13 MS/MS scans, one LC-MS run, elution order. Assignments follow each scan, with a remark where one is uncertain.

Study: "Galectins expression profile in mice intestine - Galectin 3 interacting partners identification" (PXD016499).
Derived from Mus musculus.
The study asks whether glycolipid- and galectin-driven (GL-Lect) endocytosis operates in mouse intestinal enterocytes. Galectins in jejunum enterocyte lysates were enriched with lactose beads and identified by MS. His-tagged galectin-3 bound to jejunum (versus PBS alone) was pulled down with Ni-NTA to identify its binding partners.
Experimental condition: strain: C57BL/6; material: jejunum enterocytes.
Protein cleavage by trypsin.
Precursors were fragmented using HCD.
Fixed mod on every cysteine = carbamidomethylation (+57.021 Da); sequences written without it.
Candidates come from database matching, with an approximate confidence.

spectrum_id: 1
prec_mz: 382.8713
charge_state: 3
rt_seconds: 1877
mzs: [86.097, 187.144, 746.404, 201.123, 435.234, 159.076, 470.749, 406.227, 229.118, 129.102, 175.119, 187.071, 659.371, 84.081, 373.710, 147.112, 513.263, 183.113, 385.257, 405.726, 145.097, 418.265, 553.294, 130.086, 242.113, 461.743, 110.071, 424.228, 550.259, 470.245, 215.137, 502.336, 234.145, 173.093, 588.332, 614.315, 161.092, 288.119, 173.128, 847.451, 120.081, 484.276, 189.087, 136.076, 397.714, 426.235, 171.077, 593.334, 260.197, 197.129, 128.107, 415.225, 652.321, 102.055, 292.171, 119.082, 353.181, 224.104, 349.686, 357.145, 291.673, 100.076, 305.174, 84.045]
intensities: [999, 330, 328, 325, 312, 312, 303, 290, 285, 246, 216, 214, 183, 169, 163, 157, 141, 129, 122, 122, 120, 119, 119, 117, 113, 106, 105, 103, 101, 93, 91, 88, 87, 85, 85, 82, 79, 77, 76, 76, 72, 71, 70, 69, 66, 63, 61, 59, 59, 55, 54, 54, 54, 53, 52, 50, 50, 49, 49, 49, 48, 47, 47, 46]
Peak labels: 86.097 imm(L/I), 129.102 y1-H2O, 84.081 imm(K-NH3), 147.112 y1, 130.086 y1-NH3, 234.145 y2, 128.107 a1, 102.055 imm(E), 349.686 b6 2+, 84.045 imm(E-H2O)
Candidate sequences:
1) (+42.01)-IDGLEKTNSK (long shot)
2) IDGLEK(+42.01)TNSK (long shot)
Positional isomers that this scan does not fully resolve.

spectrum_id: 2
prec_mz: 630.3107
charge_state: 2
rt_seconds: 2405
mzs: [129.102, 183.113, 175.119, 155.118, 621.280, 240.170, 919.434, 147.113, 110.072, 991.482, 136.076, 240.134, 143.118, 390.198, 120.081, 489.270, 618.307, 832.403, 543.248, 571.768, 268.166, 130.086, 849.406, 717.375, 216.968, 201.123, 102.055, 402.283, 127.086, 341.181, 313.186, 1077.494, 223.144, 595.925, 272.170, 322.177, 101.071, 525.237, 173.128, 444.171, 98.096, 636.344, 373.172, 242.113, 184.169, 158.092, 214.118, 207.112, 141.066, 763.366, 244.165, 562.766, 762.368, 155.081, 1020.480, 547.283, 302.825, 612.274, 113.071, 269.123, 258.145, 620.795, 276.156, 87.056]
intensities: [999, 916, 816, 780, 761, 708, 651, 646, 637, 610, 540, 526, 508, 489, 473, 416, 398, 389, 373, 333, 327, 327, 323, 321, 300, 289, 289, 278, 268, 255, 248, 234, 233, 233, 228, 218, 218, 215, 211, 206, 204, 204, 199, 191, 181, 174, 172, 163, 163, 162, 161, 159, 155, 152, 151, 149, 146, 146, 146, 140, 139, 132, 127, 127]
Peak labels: 129.102 y1-H2O, 183.113 b2, 155.118 a2, 919.434 y8, 147.113 y1, 240.134 b3, 390.198 y3, 489.270 y4, 618.307 y5, 832.403 y7, 130.086 y1-NH3, 717.375 y6, 102.055 imm(E), 341.181 b4, 313.186 a4, 1077.494 y10, 98.096 a1, 373.172 y3-NH3, 1020.480 y9, 258.145 y2-H2O, 276.156 y2, 87.056 imm(N)
Candidate sequences:
1) (+26.02)-VGGTSDVEVNEK (very likely)

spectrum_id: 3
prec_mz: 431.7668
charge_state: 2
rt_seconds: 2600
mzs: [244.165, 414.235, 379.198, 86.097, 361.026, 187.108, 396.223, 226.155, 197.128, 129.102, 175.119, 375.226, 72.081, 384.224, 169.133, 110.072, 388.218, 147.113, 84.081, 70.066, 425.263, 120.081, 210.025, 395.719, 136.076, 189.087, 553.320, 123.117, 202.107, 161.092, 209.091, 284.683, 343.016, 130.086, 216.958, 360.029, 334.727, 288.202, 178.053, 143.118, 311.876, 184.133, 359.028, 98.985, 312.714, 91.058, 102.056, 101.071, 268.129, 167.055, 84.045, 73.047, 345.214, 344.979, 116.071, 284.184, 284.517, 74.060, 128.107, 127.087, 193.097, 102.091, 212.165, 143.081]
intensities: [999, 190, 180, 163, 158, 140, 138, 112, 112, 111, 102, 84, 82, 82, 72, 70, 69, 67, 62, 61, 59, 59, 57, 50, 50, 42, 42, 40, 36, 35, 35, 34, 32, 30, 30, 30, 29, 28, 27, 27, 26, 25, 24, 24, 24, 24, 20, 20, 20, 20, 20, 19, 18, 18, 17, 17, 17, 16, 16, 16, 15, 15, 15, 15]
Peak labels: 86.097 imm(L/I), 197.128 b2, 175.119 y1, 169.133 a2, 110.072 imm(H), 425.263 y3, 553.320 y4, 288.202 y2, 101.071 imm(Q), 84.045 imm(Q-NH3)
Candidate sequences:
1) (+26.02)-LGLQHLR (toss-up)

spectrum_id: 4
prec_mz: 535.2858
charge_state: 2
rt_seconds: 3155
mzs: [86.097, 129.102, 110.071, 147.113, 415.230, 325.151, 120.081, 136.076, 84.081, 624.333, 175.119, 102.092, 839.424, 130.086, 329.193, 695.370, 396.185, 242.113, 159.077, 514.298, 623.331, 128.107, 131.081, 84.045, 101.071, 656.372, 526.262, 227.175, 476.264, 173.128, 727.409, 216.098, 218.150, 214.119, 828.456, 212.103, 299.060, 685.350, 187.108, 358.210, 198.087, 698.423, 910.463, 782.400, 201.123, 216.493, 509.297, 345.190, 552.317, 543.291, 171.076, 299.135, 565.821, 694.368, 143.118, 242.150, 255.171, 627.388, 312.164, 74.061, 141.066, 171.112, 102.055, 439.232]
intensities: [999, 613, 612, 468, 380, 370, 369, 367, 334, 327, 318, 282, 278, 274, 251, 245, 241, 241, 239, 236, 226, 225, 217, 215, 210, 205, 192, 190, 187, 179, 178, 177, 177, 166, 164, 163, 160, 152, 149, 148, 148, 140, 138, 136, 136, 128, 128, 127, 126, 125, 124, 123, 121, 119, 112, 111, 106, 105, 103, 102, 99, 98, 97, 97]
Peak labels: 86.097 imm(L/I), 129.102 y1-H2O, 147.113 y1, 415.230 y5, 325.151 b3-H2O, 84.081 imm(K-NH3), 130.086 y1-NH3, 396.185 b4-H2O, 242.113 b2, 84.045 imm(Q-NH3), 101.071 imm(Q), 656.372 y7, 526.262 y6-NH3, 727.409 y8, 214.119 a2, 828.456 y9, 212.103 internal GPG, 187.108 y2-NH3, 358.210 y4, 543.291 y6, 74.061 imm(T)
Candidate sequences:
1) (+27.99)-NVTAIQGPGGK (very likely)

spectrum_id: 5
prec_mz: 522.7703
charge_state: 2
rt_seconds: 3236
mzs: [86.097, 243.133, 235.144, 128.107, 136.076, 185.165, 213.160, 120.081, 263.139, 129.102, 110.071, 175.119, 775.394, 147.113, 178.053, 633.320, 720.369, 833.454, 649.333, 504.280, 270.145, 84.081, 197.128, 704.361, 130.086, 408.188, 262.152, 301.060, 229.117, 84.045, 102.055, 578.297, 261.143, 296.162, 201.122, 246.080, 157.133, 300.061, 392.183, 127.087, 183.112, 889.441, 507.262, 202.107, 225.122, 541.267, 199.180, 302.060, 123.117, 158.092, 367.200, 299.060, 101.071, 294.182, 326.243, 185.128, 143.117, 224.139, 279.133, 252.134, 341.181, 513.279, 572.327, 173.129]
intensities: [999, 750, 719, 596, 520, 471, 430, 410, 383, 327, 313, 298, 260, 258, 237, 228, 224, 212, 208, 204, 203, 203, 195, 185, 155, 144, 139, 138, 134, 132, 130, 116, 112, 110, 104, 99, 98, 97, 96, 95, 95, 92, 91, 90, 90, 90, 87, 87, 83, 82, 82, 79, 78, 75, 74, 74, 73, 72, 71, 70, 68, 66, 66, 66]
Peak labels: 86.097 imm(L/I), 128.107 a1, 175.119 y1, 775.394 y7, 633.320 y5, 504.280 y4, 270.145 b2, 704.361 y6, 262.152 y2, 84.045 imm(E-H2O), 102.055 imm(E), 889.441 y8, 541.267 b5, 158.092 y1-NH3, 252.134 b2-H2O, 341.181 b3
Candidate sequences:
1) (+42.01)-INAAEIESR (very likely)

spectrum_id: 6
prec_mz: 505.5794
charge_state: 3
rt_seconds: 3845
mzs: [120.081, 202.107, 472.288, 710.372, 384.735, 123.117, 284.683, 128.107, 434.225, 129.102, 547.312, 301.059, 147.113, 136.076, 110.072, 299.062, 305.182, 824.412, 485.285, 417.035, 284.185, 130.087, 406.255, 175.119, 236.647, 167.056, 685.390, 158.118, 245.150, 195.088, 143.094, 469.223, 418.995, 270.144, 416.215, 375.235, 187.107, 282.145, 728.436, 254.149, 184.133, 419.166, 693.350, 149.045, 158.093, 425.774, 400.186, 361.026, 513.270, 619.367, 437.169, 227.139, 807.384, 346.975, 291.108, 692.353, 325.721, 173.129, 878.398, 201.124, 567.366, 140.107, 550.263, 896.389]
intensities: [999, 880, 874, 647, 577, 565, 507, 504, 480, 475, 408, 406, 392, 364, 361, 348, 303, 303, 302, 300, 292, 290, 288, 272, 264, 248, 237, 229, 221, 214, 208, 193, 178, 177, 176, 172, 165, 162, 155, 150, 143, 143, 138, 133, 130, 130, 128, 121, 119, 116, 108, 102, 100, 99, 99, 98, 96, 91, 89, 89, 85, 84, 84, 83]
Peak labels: 120.081 imm(F), 472.288 y4, 110.072 imm(H), 175.119 y1, 236.647 y4 2+, 416.215 internal QISS, 375.235 y3, 419.166 b3-H2O, 158.093 y1-NH3, 291.108 b2-H2O, 550.263 b4
Candidate sequences:
1) (+42.01)-EHQISSGDFPSLR (likely)

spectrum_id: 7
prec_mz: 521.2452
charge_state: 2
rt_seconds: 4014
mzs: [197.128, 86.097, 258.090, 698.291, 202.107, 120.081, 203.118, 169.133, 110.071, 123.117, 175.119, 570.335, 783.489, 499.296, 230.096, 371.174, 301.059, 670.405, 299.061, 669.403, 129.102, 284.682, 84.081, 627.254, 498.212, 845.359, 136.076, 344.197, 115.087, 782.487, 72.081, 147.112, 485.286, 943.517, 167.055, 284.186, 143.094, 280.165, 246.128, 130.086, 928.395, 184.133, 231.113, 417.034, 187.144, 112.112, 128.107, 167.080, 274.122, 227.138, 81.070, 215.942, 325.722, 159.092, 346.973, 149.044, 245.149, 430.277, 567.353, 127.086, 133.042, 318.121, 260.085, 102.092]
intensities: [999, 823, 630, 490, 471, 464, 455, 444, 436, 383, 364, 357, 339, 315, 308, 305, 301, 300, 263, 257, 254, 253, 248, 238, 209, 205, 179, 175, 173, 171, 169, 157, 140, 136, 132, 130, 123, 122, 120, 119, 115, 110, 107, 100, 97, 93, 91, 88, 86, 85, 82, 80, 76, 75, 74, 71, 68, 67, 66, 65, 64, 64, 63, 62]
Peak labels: 197.128 b2, 86.097 imm(L/I), 698.291 y5, 120.081 imm(F), 169.133 a2, 175.119 y1, 627.254 y4, 498.212 y3, 845.359 y6, 136.076 imm(Y), 344.197 b3, 112.112 a1, 133.042 imm(C(cam)), 318.121 y2-NH3
Candidate sequences:
1) (+26.02)-LGFAEYCR (likely)

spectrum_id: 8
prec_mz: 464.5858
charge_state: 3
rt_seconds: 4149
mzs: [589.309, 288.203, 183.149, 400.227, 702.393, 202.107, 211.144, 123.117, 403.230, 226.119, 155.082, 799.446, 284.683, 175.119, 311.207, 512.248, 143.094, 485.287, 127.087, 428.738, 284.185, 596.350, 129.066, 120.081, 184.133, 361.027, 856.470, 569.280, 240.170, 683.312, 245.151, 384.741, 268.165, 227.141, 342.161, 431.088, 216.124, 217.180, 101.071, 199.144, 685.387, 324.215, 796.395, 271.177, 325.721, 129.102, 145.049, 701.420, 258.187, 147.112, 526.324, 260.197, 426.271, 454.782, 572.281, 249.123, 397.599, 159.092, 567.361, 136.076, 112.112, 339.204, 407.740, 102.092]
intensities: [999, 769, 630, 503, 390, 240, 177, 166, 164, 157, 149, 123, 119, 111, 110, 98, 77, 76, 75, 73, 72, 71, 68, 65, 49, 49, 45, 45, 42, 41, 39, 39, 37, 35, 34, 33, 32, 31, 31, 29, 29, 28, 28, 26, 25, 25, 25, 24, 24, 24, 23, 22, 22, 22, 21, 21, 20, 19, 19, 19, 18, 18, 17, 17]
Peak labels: 400.227 y3, 175.119 y1, 596.350 y5, 569.280 b4, 683.312 b5, 342.161 b5 2+, 101.071 imm(Q), 796.395 b6, 136.076 imm(Y)
Candidate sequences:
1) (+26.02)-YLHENLPVPQR (long shot)

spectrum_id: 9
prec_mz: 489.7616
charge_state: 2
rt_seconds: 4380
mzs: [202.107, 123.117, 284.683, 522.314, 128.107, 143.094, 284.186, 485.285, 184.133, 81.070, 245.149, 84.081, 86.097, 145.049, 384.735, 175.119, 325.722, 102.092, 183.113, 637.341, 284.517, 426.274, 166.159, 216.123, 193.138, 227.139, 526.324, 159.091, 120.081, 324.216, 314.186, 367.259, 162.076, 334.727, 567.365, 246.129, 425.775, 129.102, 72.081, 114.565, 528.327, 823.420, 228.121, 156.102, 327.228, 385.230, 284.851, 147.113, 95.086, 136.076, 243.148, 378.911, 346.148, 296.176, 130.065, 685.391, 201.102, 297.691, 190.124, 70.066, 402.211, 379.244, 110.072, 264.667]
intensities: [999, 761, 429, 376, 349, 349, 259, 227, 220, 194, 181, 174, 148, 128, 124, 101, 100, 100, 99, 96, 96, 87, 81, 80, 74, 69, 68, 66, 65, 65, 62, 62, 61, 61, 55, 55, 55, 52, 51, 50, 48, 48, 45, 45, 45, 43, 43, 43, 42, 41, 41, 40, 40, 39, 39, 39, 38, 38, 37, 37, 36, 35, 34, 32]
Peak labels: 522.314 y4, 128.107 a1, 86.097 imm(L/I), 175.119 y1, 637.341 y5, 159.091 imm(W), 314.186 a2, 823.420 y6, 156.102 b1, 70.066 imm(P), 110.072 imm(H)
Candidate sequences:
1) (+42.01)-IWDPIHR (toss-up)

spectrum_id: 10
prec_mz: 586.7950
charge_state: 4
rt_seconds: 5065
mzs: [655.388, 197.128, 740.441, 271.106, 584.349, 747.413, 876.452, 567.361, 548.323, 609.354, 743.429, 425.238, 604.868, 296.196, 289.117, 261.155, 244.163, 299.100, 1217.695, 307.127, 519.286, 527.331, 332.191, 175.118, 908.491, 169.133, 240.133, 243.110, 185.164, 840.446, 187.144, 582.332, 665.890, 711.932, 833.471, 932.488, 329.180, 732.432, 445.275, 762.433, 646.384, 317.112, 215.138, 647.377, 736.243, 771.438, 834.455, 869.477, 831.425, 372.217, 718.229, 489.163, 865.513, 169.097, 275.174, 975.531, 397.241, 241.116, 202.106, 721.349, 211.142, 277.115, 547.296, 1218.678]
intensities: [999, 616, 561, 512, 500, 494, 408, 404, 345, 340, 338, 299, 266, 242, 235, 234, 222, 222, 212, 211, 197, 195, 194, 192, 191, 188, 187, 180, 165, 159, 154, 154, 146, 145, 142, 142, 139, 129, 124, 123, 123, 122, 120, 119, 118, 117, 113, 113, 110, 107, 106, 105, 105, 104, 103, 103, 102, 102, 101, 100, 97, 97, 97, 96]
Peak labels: 655.388 y11 2+, 740.441 y13 2+, 548.323 y9 2+, 604.868 y10 2+, 261.155 y2, 307.127 a2, 332.191 y3, 582.332 y5, 711.932 y12 2+, 833.471 y15 2+, 445.275 y4, 646.384 y11-H2O 2+, 317.112 b2-H2O, 736.243 b6, 718.229 b6-H2O
Candidate sequences:
1) (+42.01)-EYDDNGEGITIFRPLHLANK (likely)

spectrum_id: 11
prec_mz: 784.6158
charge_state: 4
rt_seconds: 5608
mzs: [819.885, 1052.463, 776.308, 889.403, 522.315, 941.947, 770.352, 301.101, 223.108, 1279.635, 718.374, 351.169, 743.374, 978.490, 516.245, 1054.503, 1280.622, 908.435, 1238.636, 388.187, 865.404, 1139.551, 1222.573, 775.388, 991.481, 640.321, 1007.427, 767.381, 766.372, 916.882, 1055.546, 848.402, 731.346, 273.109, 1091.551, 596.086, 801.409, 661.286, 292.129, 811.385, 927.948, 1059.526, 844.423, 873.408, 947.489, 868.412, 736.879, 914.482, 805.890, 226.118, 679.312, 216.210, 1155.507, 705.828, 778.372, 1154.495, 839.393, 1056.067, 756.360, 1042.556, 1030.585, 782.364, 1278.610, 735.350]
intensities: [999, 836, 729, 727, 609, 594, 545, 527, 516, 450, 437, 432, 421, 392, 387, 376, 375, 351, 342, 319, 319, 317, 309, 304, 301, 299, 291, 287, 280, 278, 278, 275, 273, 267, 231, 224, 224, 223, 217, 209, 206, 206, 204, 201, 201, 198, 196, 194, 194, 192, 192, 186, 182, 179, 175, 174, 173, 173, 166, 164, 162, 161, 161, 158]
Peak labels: 819.885 b15 2+, 941.947 b17 2+, 770.352 b14 2+, 351.169 y3, 991.481 b18 2+, 1007.427 y8, 292.129 internal FGS, 868.412 b16 2+, 226.118 b4-NH3 2+, 1155.507 y9 M+1, 705.828 b13 2+, 1154.495 y9, 1278.610 b12-NH3
Candidate sequences:
1) DVRPPHVNADHGDEVPFVFGSFFW(+31.99)GM(+15.99)K (long shot)

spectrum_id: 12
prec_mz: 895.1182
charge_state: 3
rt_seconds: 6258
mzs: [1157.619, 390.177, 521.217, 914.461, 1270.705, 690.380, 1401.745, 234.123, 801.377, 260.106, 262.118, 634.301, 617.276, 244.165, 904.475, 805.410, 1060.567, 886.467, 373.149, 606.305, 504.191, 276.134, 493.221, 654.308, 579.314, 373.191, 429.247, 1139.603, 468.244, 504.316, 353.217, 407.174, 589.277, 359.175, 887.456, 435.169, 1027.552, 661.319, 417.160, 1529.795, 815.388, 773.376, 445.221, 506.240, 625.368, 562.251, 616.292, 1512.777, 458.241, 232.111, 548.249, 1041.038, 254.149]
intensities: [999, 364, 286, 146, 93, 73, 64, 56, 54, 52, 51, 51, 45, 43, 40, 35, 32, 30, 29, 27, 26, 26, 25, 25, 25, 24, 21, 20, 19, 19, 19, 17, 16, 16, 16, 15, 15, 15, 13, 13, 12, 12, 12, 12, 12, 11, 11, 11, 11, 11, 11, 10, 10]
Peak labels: 606.305 y10 2+, 429.247 y4, 625.368 y6, 1041.038 y18 2+
Candidate sequences:
1) IDM(+15.99)NLTDLLGELQRDPW(+31.99)PVPQGK (long shot)

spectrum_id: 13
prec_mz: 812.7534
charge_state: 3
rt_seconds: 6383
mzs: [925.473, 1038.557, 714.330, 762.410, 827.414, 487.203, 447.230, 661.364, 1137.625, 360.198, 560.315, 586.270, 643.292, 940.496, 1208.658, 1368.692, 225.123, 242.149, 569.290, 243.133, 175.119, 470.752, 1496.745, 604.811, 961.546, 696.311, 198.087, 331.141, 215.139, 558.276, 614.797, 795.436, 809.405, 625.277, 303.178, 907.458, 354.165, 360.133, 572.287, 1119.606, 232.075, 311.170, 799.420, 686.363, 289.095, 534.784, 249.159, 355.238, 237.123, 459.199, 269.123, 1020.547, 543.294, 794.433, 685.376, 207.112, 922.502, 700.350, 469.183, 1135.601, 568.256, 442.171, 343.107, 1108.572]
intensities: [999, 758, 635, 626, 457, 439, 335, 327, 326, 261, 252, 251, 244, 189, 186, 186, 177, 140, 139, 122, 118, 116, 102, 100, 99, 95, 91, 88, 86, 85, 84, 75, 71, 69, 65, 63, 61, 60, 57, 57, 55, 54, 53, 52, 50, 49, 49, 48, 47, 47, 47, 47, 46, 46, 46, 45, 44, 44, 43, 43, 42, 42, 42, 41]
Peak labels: 925.473 y8, 1038.557 y9, 714.330 b7, 762.410 y7, 827.414 b8, 487.203 b4, 447.230 y4, 661.364 y6, 1137.625 y10, 360.198 y3, 560.315 y5, 586.270 b5, 643.292 b6, 940.496 b9, 1208.658 y11, 1368.692 y12, 225.123 b2-H2O, 242.149 internal IQ, 243.133 b2, 175.119 y1, 1496.745 y13, 331.141 internal CAV, 215.139 a2, 558.276 a5, 809.405 b8-H2O, 625.277 b6-H2O, 303.178 y2, 907.458 y8-H2O, 354.165 b3-H2O, 360.133 internal QCA, 1119.606 y10-H2O, 232.075 internal CA, 799.420 a8, 289.095 internal QC, 459.199 internal QCAV, 1020.547 y9-H2O, 543.294 y5-NH3, 568.256 b5-H2O
Candidate sequences:
1) (+42.01)-LSEDVGALIQCAVLYTTISGQR (very likely)